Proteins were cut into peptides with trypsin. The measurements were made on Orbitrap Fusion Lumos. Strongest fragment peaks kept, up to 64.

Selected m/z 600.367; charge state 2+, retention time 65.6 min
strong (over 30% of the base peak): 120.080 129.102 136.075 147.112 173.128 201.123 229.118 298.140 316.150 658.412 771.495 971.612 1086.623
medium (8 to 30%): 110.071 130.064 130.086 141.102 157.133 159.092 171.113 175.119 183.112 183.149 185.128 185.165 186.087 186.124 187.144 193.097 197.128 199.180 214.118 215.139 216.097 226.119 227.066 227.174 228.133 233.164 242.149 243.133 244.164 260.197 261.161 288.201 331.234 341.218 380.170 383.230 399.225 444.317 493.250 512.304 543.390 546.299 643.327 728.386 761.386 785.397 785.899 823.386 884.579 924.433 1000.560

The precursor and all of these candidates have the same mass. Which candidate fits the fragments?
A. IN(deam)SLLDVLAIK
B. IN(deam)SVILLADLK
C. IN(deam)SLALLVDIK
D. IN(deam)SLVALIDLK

It's A: IN(deam)SLLDVLAIK. b and y ions that find a matching peak: 11 for A, 7 for B, 8 for C and 8 for D.

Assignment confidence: firm
Peak identities:
| m/z | ion |
|---|---|
| 129.102 | y1-H2O |
| 130.086 | y1-NH3 |
| 147.112 | y1 |
| 201.123 | a2 |
| 229.118 | b2 |
| 260.197 | y2 |
| 298.140 | b3-H2O |
| 316.150 | b3 |
| 331.234 | y3 |
| 399.225 | int DVLA |
| 444.317 | y4 |
| 543.390 | y5 |
| 658.412 | y6 |
| 771.495 | y7 |
| 884.579 | y8 |
| 971.612 | y9 |